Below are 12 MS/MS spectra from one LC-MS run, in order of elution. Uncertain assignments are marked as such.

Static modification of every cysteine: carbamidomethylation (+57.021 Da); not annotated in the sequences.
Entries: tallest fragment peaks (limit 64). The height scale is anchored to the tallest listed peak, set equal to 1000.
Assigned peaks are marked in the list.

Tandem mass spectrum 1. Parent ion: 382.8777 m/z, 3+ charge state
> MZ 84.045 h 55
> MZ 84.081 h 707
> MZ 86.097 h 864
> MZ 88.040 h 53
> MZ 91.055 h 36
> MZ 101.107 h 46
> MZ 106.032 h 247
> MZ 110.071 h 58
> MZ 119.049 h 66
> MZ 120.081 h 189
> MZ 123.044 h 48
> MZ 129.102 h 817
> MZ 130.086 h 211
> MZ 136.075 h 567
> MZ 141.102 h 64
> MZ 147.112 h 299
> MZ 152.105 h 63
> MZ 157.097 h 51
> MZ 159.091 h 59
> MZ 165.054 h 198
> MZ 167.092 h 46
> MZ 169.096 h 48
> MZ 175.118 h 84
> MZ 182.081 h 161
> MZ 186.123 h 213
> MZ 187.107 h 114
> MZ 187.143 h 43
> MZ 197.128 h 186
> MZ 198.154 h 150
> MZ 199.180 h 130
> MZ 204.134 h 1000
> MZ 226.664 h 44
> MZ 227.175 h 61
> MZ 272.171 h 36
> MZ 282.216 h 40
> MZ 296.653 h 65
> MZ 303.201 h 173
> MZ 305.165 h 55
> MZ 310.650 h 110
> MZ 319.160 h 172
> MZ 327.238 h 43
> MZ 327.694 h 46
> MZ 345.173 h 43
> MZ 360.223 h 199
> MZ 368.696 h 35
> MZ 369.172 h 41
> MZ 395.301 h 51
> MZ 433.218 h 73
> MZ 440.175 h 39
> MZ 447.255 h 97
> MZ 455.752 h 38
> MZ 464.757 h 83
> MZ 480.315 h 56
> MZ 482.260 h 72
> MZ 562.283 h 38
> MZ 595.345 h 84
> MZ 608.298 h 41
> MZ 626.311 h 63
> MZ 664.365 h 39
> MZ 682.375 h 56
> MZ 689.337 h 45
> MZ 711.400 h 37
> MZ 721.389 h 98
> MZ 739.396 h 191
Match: none found

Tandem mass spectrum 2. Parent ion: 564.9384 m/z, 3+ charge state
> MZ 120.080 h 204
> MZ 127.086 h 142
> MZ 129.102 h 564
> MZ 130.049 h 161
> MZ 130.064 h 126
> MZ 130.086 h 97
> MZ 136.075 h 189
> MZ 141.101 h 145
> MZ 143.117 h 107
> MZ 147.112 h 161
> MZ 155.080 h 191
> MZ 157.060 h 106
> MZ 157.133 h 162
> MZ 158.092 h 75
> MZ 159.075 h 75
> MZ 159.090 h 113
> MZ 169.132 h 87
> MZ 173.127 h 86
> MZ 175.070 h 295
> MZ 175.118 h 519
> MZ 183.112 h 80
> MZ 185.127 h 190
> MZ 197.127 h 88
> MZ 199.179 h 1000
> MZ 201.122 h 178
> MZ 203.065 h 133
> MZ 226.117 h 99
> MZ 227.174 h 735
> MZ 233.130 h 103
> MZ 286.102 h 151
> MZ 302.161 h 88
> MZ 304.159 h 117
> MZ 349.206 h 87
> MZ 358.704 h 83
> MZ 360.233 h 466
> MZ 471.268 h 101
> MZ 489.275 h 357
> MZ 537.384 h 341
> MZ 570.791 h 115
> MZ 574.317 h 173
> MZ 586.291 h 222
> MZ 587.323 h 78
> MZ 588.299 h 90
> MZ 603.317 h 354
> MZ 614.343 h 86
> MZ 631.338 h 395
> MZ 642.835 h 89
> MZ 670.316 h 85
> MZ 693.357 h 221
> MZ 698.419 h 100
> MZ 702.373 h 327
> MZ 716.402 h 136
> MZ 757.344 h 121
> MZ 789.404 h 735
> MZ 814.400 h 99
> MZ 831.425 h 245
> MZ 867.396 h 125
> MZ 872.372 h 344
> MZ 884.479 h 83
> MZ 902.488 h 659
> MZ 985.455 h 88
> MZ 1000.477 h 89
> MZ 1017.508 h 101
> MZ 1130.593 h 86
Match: none found
Part of the spectrum fits: LLLSAGPQTTK (2+, m/z 564.84): y1 = 147.112, b2 = 227.174, y3 = 349.206, y5 = 574.317, y6 = 631.338, y7 = 702.373, y9 = 902.488

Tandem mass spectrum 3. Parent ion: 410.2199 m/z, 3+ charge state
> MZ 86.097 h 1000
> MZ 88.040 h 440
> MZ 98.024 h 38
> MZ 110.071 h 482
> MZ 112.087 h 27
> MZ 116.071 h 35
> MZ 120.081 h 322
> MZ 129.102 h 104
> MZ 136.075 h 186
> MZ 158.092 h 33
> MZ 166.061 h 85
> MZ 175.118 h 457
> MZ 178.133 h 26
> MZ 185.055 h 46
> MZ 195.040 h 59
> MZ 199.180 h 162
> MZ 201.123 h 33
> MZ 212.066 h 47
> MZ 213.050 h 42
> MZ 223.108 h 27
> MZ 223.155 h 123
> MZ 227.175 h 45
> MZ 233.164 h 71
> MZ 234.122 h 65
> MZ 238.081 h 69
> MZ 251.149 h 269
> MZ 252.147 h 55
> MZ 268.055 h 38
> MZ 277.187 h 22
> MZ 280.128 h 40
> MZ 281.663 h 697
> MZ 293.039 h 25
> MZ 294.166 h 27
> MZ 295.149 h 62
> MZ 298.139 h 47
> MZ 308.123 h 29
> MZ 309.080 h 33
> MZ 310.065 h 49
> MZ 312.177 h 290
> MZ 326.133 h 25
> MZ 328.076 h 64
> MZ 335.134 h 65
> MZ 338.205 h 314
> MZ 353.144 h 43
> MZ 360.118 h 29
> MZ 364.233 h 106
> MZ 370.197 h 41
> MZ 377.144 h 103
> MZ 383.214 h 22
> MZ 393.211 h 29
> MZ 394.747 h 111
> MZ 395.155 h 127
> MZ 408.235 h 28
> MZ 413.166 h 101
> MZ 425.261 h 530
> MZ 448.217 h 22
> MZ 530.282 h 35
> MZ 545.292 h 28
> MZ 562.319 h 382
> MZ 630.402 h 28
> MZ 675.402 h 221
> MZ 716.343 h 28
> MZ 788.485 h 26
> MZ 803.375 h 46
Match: unidentified

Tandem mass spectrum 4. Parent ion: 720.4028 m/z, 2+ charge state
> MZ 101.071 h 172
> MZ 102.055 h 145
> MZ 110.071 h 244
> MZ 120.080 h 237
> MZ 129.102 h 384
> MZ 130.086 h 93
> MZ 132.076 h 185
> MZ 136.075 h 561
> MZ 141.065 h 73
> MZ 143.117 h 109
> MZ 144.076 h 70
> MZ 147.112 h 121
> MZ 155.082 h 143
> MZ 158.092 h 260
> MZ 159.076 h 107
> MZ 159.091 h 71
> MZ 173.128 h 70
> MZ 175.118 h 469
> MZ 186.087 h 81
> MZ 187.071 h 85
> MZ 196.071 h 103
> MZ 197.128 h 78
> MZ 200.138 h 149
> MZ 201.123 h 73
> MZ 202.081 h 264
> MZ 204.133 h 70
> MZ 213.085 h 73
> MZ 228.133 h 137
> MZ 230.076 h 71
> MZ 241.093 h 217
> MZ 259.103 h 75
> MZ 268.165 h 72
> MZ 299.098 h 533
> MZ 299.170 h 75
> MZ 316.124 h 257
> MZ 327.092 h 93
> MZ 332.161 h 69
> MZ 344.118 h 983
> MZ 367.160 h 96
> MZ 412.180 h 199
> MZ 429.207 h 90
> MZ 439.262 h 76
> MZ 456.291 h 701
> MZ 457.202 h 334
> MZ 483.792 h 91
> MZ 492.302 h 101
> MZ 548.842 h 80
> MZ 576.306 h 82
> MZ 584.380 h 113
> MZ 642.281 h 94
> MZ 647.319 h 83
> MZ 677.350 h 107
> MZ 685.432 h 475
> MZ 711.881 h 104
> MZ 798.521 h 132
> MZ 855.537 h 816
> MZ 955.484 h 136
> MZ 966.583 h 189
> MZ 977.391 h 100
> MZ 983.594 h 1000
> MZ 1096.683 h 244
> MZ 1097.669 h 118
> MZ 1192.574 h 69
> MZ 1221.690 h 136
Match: not identified

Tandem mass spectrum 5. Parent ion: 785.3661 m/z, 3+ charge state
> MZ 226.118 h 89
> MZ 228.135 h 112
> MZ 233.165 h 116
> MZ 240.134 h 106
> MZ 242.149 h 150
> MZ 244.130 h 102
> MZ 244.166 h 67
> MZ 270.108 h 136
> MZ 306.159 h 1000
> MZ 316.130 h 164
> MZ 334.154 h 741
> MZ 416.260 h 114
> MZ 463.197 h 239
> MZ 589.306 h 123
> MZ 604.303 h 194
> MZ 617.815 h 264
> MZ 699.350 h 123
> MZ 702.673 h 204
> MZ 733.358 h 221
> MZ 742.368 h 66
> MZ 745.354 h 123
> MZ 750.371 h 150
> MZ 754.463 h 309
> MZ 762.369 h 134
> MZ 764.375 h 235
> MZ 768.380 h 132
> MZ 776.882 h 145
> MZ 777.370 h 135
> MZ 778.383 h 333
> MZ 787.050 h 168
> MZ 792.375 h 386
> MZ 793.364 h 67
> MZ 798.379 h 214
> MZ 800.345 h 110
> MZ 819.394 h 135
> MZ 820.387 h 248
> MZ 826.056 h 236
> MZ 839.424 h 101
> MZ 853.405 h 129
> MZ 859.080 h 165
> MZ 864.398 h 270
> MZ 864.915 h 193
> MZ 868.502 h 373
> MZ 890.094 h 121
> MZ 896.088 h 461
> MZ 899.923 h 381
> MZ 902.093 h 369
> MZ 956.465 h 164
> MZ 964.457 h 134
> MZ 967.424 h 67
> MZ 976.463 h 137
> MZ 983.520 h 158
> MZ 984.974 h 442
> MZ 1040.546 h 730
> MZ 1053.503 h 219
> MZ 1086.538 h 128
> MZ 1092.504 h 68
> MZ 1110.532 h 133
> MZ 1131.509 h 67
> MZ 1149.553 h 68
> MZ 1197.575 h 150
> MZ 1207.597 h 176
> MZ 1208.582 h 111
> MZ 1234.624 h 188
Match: unidentified

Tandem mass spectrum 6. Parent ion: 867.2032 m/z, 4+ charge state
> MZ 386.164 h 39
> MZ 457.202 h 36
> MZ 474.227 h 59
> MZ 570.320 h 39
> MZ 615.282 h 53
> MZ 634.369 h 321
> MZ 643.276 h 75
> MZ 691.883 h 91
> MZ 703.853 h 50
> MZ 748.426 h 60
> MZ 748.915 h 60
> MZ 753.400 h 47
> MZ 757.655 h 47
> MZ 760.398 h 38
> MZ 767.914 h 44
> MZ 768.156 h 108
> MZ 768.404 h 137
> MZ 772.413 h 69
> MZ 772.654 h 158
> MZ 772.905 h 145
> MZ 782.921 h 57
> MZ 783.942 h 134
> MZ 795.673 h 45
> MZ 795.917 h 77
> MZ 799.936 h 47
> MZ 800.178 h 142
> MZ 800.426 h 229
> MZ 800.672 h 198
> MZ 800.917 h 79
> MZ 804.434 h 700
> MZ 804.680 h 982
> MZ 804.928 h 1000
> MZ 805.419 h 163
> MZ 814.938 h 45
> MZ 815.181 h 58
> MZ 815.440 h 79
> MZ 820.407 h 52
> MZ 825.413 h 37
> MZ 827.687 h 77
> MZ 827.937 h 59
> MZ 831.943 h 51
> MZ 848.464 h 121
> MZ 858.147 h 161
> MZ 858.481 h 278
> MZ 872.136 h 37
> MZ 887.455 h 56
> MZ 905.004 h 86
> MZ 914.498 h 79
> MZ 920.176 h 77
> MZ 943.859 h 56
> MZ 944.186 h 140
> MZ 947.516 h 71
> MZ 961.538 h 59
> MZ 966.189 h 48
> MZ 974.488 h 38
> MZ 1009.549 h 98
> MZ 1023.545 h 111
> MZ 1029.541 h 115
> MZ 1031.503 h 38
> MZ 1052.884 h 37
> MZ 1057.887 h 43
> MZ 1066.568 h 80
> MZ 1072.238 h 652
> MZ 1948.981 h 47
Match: not identified

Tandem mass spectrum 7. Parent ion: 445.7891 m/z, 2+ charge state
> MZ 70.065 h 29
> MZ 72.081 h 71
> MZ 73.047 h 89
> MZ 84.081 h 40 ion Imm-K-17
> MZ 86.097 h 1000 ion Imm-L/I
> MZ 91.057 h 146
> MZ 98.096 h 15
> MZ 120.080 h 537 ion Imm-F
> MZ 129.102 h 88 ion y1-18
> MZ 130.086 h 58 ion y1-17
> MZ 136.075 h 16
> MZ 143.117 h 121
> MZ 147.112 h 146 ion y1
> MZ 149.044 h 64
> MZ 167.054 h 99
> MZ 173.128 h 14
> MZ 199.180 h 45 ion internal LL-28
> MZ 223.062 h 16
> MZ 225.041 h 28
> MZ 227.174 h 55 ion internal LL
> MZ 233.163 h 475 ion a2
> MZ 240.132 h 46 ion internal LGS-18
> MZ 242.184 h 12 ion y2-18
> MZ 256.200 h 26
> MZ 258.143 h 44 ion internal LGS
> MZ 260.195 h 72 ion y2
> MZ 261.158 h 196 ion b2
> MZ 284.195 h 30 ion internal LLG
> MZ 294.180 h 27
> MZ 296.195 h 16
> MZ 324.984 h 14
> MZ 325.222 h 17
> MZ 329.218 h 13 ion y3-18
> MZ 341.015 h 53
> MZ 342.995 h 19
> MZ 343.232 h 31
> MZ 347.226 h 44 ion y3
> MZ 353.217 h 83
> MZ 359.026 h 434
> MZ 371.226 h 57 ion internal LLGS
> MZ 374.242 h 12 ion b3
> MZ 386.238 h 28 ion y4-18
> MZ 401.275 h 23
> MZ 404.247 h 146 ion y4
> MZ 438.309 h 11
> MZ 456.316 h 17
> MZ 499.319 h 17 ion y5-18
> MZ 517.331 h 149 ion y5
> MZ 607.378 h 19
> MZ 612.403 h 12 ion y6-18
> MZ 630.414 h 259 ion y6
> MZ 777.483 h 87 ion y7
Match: LFLLGSIK, probability 0.98
Precursor mass error: -0.0 ppm; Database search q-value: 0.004

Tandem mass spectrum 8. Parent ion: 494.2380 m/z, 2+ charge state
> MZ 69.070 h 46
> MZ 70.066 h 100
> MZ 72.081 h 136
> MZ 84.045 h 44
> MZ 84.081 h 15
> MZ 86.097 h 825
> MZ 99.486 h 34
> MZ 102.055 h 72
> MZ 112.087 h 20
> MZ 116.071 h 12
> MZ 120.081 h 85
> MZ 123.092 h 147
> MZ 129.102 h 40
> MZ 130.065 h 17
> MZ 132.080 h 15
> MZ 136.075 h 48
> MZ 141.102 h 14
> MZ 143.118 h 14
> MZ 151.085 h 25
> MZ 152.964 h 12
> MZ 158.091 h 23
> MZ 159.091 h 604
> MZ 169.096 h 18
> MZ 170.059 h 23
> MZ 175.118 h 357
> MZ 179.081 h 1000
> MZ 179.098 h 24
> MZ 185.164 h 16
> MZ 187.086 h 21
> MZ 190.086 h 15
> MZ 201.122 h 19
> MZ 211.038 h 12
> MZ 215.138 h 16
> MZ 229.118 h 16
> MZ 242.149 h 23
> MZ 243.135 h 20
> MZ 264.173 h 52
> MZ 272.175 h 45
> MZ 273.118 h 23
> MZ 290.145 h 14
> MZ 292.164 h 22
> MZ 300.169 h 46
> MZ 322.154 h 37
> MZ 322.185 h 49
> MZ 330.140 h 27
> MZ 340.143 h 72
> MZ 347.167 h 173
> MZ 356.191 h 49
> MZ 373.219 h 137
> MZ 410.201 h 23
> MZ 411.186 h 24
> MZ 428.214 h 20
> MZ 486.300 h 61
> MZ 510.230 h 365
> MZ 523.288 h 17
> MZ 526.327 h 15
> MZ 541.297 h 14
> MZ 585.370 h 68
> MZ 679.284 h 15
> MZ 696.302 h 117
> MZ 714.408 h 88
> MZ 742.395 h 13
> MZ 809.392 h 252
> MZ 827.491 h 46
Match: no peptide assigned
Part of the spectrum fits: QLADLIIEVLPTR (3+, m/z 494.30): y1 = 175.118, b2 = 242.149, y3 = 373.219, b4 = 428.214, y4 = 486.300, b5 = 541.297, y5 = 585.370

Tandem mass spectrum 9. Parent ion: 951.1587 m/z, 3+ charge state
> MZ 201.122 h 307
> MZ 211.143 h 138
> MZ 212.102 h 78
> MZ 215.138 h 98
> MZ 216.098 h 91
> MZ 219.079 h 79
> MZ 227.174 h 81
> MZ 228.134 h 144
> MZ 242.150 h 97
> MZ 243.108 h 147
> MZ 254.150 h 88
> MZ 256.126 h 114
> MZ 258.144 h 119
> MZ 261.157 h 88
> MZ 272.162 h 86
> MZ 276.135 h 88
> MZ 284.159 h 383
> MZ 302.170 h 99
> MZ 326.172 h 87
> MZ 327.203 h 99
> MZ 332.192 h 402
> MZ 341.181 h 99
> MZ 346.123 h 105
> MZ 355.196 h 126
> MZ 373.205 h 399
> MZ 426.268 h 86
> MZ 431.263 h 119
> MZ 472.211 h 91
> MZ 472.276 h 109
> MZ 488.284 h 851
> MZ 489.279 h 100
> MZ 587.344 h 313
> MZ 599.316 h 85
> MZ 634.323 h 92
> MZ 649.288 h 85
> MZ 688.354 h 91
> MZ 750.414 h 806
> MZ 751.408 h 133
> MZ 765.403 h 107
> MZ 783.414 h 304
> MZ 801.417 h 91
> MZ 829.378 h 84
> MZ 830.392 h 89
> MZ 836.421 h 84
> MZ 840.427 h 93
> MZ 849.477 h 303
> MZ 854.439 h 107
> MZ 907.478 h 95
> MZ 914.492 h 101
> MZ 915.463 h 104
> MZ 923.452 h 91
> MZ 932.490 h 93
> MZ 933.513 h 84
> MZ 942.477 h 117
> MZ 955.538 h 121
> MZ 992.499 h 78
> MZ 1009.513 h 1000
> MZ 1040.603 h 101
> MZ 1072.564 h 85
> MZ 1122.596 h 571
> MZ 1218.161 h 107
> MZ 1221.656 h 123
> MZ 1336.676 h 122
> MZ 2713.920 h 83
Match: none found

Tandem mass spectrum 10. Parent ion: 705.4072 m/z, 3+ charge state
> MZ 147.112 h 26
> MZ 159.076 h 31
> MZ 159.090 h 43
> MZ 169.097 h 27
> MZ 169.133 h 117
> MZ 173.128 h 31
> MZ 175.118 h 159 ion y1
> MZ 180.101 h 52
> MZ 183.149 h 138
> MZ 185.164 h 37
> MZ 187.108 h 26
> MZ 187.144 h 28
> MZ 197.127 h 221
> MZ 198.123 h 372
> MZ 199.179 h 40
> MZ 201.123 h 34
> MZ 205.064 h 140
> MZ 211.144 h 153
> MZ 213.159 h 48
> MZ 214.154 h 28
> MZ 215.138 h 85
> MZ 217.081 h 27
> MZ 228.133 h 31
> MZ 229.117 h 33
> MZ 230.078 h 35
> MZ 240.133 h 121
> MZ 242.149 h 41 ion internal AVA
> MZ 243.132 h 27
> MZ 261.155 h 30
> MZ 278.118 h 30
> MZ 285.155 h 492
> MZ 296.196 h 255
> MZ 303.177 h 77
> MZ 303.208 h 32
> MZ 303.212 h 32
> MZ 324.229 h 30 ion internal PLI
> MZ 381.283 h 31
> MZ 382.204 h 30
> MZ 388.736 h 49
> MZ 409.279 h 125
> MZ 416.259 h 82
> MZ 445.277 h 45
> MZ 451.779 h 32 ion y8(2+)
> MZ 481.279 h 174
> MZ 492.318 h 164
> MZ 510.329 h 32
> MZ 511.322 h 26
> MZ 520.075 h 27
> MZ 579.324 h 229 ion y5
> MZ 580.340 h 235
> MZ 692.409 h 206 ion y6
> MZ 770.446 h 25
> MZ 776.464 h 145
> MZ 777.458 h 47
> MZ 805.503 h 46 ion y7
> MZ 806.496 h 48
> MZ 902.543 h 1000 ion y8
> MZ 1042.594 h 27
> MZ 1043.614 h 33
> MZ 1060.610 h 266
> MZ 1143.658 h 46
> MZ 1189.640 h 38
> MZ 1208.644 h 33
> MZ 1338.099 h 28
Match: FAVAISIIFSYPLIFVGTR, probability 0.45; another sequence or form, probability 0.55

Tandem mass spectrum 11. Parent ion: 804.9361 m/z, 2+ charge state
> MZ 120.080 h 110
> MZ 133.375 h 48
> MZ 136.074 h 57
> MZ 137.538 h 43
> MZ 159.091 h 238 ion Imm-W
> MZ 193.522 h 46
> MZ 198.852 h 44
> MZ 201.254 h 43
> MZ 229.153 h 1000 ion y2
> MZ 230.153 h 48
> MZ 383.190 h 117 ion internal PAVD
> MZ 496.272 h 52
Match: TELNGAPAVDILWPL, probability 0.60; another sequence or form, probability 0.40

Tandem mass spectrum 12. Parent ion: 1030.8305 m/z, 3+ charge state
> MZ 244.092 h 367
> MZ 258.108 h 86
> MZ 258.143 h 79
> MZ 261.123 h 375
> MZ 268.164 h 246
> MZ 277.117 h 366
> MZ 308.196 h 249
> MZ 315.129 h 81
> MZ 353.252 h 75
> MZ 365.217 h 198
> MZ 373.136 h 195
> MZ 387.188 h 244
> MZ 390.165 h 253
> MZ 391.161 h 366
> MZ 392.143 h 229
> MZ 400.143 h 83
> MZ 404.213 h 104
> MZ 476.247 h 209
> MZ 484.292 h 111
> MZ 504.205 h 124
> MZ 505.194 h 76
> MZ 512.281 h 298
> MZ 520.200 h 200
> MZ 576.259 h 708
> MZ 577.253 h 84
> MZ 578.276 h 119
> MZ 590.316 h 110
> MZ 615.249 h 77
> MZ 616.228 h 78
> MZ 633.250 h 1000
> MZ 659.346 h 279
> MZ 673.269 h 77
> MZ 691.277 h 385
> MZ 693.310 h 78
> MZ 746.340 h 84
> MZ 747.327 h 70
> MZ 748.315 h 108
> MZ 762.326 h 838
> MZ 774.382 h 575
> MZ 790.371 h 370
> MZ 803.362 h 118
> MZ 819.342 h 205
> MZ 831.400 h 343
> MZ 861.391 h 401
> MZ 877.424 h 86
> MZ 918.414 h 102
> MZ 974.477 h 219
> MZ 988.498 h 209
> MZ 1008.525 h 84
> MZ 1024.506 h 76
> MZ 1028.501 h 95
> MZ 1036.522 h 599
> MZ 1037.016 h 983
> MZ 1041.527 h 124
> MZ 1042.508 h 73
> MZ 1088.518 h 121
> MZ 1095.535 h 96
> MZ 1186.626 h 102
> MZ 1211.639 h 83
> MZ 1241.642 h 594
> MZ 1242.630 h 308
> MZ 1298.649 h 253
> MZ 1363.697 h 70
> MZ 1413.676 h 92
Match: no confident match

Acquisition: Sample from Phaeodactylum tricornutum. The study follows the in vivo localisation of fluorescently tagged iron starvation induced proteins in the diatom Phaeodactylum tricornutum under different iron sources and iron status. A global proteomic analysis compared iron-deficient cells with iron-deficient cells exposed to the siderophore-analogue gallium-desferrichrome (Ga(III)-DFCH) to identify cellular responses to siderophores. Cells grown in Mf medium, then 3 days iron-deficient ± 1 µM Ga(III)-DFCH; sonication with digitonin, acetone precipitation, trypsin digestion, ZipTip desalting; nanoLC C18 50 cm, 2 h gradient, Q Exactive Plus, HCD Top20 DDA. Sample details: material: cells. Digest: trypsin. For these measurements the instrument was Q Exactive Plus.